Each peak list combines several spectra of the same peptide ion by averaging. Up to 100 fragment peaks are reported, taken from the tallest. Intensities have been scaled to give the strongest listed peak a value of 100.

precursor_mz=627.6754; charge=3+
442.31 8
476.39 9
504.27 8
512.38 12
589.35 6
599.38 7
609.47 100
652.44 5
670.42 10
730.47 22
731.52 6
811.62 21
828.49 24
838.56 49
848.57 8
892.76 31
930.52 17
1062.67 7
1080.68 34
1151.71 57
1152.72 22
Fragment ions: {"512.38": "y(4)", "609.47": "y(5) +P", "838.56": "y(7) +TK", "476.39": "y(8)^2+ +I", "1080.68": "y(9) +E", "1151.71": "y(10) +A", "892.76": "y(15)^2+", "730.47": "b(6)", "930.52": "b(8) +AE", "1062.67": "y(9)-H2O", "599.38": "b(5)-H2O", "589.35": "a(5)", "731.52": "b(6) M+1", "1152.72": "y(10) M+1"}
Interpretation: PYIDQIAEITKPHVEK
Confidence: 90%
PTMs: none | Calculated mass: 1880.0044 Da | Order not fixed by the main ion series: Y2-I6, T10-K11, H13-K16

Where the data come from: Species sampled: Zea mays. Fragment ions were generated by HCD. MS2 resolution: low (0.5 m/z tolerance).